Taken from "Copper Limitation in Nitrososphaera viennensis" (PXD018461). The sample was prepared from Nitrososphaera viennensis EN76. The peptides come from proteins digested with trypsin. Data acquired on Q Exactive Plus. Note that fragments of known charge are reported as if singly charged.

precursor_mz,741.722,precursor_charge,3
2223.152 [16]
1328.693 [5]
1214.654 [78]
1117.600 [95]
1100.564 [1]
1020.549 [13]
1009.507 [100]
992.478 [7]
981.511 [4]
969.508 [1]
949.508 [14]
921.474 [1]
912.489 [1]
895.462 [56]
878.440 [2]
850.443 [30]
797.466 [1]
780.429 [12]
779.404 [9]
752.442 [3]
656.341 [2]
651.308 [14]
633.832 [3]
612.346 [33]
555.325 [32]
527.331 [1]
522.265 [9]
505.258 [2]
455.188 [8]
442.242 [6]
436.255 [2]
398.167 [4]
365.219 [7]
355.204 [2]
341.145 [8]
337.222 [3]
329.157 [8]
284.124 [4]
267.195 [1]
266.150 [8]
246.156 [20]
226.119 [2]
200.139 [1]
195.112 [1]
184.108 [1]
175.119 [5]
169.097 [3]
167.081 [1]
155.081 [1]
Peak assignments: {"y1": 175.119, "y2": 246.156, "y4": 522.265, "y5": 651.308, "y6": 779.404, "y7": 850.443, "y8": 949.508, "y9": 1020.549, "y10": 1117.600, "y11": 1214.654, "y12": 1328.693, "b3": 329.157, "b4": 442.242, "b5": 555.325, "b6": 612.346, "b7²⁺": 355.204, "b8": 780.429, "b9": 895.462, "b10": 1009.507, "b10²⁺": 505.258, "y10-NH3": 1100.564, "y12-NH3²⁺": 656.341, "b9-NH3": 878.440, "b10-NH3": 992.478, "a5": 527.331, "a8": 752.442, "a10": 981.511, "precursor": 2223.152, "int GP": 155.081, "int PA": 169.097, "int PP": 195.112, "int AK": 200.139, "int GPA": 226.119, "int PPA": 266.150, "int PAD": 284.124, "int GPAD": 341.145, "int PPAV": 365.219, "int PADN": 398.167, "int PPAVA": 436.255}
Call: RGDIIGPADNPPAVAKEFEAR
Assignment confidence: almost certain
Other candidates: none
Chemical formula: C97H155N29O31
Matched intensity: 97%
Bond coverage: 17 of 20
Protein: Elongation factor 1-alpha (ef1a, A0A060HQ54)
Location: 310-330
Species: Nitrososphaera viennensis